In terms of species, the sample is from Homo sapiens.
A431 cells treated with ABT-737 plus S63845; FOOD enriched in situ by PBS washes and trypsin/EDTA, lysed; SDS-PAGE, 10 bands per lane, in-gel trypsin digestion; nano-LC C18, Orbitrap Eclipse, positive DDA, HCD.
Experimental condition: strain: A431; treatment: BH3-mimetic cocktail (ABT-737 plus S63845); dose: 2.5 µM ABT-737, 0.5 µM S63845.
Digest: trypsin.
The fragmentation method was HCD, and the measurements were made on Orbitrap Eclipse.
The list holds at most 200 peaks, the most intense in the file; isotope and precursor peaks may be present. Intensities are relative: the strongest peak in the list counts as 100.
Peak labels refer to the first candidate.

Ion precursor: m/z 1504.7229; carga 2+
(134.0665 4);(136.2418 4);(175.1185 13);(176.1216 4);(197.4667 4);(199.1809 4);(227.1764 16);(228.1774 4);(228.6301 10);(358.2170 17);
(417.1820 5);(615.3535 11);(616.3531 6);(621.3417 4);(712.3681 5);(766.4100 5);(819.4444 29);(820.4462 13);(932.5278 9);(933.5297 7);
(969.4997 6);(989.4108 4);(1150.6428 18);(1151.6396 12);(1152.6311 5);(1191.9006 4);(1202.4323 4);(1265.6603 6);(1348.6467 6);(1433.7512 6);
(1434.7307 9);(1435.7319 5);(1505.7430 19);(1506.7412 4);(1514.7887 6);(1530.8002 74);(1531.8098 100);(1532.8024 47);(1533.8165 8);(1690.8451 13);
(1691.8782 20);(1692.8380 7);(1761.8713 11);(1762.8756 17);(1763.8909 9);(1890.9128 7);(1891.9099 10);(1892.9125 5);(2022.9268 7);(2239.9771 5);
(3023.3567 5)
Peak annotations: 175.1185 y1; 615.3535 y6; 819.4444 y8; 932.5278 y9; 1150.6428 y11; 1265.6603 y12; 1433.7512 y14; 1530.8002 y15; 1690.8451 y16; 1761.8713 y17; 1890.9128 y18; 227.1764 b2; 358.2170 b3; 199.1809 a2; 417.1820 internal MIGD; 176.1216 y1+i; 228.1774 b2+i; 616.3531 y6+i; 820.4462 y8+i; 933.5297 y9+i; 1151.6396 y11+i; 1531.8098 y15+i; 1532.8024 y15+2i; 1533.8165 y15+3i; 1762.8756 y17+i; 1763.8909 y17+2i; 1891.9099 y18+i; 1892.9125 y18+2i
Best candidate: IIMIGDGATDMEAC(cam)PPADAFIGFGGNVIR (prob. 90%)
Chemical formula: C131H206N34O41S3
Monoisotopic mass: 3007.4242 Da
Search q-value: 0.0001
From protein: Phosphoserine phosphatase (PSPH, P78330)
Precursor neutral mass: 3007.431 Da
Stretches of unproven order: I4-M11, P16-A17, A19-F20, G22-F23, G24-I28